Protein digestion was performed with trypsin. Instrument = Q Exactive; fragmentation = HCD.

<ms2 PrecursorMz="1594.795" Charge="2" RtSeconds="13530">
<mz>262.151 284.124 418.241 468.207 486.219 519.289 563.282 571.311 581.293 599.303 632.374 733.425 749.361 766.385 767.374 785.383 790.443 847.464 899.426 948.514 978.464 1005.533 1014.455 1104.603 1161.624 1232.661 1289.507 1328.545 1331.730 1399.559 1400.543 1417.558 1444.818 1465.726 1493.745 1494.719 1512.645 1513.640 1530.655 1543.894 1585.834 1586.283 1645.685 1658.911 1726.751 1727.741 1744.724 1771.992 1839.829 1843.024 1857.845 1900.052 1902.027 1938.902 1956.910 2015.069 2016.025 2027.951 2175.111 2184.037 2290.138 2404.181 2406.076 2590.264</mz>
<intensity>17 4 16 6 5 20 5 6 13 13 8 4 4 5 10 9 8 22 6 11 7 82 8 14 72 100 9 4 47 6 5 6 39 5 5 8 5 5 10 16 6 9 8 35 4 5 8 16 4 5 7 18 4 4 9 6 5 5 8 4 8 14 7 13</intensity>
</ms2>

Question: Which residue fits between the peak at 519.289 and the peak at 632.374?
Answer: For a gap of 113.085, the match is leucine or isoleucine (L/I), with residue mass 113.084.

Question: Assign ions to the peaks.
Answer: 262.151 (y2 +SR), 418.241 (y4 +GV), 519.289 (y5 +T), 632.374 (y6 +I), 733.425 (y7 +T), 790.443 (y8 +G), 847.464 (y9 +G), 948.514 (y10 +T), 1005.533 (y11 +G), 1104.603 (y12 +V), 1161.624 (y13 +G), 1232.661 (y14 +A), 1331.730 (y15 +V), 1444.818 (y16 +L), 1543.894 (y17 +V), 1658.911 (y18 +D), 1771.992 (y19 +I), 1843.024 (y20 +A), 1900.052 (y21 +G), 2015.069 (y22 +D), 2175.111 (y23 +C(+57.02)), 2290.138 (y24 +D), 2404.181 (y25 +N), 2590.264 (y26 +W), 1493.745 (y30^2), 486.219 (b5), 599.303 (b6 +I), 785.383 (b7 +W), 899.426 (b8 +N), 1014.455 (b9 +D), 1289.507 (b11 +C(+57.02)D), 1530.655 (b14 +GAI), 1645.685 (b15 +D), 1857.845 (b17 +VL), 1956.910 (b18 +V), 2027.951 (b19 +A), 2184.037 (b21 +GV), 468.207 (b5-H2O), 581.293 (b6-H2O), 767.374 (b7-H2O), 1399.559 (b13-H2O), 1400.543 (b13-NH3), 1512.645 (b14-H2O), 1513.640 (b14-NH3), 1726.751 (b16-H2O), 1839.829 (b17-H2O), 1938.902 (b18-H2O), 571.311 (a6), 1586.283 (prec-NH3^2), 284.124 (internal GPE), 1727.741 (b16-H2O+i)

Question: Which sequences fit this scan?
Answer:
* TTGPEIWNDC(+57.02)DGAIDVLVAGVGTGGTITGVSR	90%

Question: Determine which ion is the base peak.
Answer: m/z 1232.661 = y14; the last 14 residues (AGVGTGGTITGVSR), charge 1+.

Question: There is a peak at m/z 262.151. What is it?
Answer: The signal at m/z 262.151 is annotated y2: the last 2 residues (SR), charge 1+.

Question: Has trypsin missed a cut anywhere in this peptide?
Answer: Count: 0.

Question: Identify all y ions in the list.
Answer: y2, y4, y5, y6, y7, y8, y9, y10, y11, y12, y13, y14, y15, y16, y17, y18, y19, y20, y21, y22, y23, y24, y25, y26 and y30.